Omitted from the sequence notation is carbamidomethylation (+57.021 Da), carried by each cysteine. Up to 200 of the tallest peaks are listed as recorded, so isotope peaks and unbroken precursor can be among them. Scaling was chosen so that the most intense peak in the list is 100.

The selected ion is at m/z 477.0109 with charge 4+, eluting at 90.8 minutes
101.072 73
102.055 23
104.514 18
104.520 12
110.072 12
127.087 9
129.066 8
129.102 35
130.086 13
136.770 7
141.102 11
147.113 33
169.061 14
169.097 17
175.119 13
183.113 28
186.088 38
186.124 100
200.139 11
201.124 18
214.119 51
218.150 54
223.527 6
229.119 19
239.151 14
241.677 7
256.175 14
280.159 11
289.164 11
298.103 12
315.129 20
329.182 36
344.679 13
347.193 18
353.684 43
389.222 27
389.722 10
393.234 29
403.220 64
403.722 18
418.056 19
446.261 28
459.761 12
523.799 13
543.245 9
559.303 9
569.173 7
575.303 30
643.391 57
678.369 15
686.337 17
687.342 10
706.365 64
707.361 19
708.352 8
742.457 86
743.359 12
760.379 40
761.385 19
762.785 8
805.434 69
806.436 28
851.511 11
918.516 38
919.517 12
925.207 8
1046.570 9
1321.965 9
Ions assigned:
m/z 147.11: y1
m/z 218.15: y2
m/z 347.19: y3
m/z 446.26: y4
m/z 575.30: y5
m/z 760.38: y7
m/z 256.18: b2
m/z 393.23: b3
m/z 289.16: b5^2
m/z 706.37: b6
m/z 353.68: b6^2
m/z 805.43: b7
m/z 403.22: b7^2
m/z 918.52: b8
m/z 459.76: b8^2
m/z 1046.57: b9
m/z 523.80: b9^2
m/z 129.10: y1-H2O
m/z 130.09: y1-NH3
m/z 200.14: y2-H2O
m/z 201.12: y2-NH3
m/z 329.18: y3-H2O
m/z 686.34: y6-NH3
m/z 743.36: y7-NH3
m/z 239.15: b2-NH3
m/z 559.30: b5-H2O
m/z 280.16: b5-H2O^2
m/z 344.68: b6-H2O^2
m/z 678.37: a6
m/z 186.09: internal GQ
m/z 229.12: internal EV
m/z 315.13: internal GQE
m/z 101.07: imm(Q)
m/z 102.06: imm(E)
m/z 110.07: imm(H)
m/z 403.72: b7^2 13C
m/z 687.34: y6-NH3 13C
m/z 761.39: y7 13C
m/z 806.44: b7 13C
m/z 919.52: b8 13C
Ranked matches:
* VRHPSEVLQVGQEVEAK | 0.99
Modifications: none; Molecular formula: C82H137N25O27; Calculated monoisotopic mass: 1904.0116 Da; Error: +1.5 ppm; Intensity explained: 64%; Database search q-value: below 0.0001; Neutral mass: 1904.014 Da

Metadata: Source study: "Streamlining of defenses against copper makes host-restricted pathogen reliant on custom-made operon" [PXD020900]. The sample analysed here came from Bordetella bronchiseptica. Conditions of this sample: material: cells; medium: Stainer-Scholte medium. enzyme=trypsin. Tandem mass spectra were obtained on Q Exactive.